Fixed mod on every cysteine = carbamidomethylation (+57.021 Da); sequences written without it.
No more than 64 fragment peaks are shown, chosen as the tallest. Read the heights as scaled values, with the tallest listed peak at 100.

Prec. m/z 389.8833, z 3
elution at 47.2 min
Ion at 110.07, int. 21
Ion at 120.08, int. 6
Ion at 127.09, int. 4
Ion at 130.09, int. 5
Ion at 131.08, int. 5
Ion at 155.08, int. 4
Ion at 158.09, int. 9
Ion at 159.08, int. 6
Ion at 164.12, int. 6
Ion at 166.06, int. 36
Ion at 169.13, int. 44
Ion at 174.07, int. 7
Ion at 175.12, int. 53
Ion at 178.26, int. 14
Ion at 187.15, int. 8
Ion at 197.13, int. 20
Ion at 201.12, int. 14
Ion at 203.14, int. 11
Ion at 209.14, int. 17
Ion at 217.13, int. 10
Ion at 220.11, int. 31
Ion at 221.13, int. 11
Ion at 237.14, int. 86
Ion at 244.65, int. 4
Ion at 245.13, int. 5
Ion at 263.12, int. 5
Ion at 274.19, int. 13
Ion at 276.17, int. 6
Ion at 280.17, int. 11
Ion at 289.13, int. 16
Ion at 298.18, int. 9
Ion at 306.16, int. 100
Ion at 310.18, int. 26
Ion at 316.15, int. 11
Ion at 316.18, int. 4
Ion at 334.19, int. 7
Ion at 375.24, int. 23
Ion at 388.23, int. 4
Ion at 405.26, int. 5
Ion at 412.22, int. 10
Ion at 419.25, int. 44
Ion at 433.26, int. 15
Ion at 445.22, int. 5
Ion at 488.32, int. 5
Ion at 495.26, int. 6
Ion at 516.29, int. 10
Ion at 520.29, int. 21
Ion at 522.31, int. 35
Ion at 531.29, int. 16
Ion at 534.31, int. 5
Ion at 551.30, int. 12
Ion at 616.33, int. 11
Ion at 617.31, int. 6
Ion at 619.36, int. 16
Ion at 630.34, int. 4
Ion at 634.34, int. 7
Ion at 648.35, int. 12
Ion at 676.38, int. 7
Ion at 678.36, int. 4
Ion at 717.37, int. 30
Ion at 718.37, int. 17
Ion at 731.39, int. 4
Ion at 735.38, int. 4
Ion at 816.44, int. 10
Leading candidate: VHPVTNTIMR - 99%
Formula: C50H86N16O14S | Precursor mass error: +4.3 ppm | Matched intensity: 64% | Source protein: Protein FixA (RHE_PD00224, Q8KIN8) | Residues: 18-27 | Taxon: Rhizobium etli
Marked peaks:
110.07  H immonium
158.09  y1-NH3
169.13  internal PV-CO
175.12  y1
197.13  internal PV
201.12  internal VT
209.14  a2
217.13  b4^2+
237.14  b2
280.17  internal PVT-H2O
289.13  y2-NH3
298.18  internal PVT
306.16  y2
316.18  b3-H2O
334.19  b3
405.26  a4
412.22  internal PVTN
419.25  y3
433.26  b4
516.29  b5-H2O
520.29  y4
534.31  b5
616.33  y5-H2O
617.31  y5-NH3
630.34  b6-H2O
634.34  y5
648.35  b6
717.37  y6-H2O
718.37  y6-NH3
731.39  b7-H2O
735.38  y6
816.44  y7-H2O

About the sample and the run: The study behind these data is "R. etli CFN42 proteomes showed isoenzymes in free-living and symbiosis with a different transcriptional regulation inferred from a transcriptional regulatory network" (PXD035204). The sample analysed here came from Rhizobium etli CFN 42. Conditions of this sample: strain: CFN42; material: bacteroids from root nodules; setting: symbiosis with Phaseolus vulgaris; time: 18 days post-inoculation. Peptides were generated by digestion with trypsin. These are HCD spectra acquired on LTQ.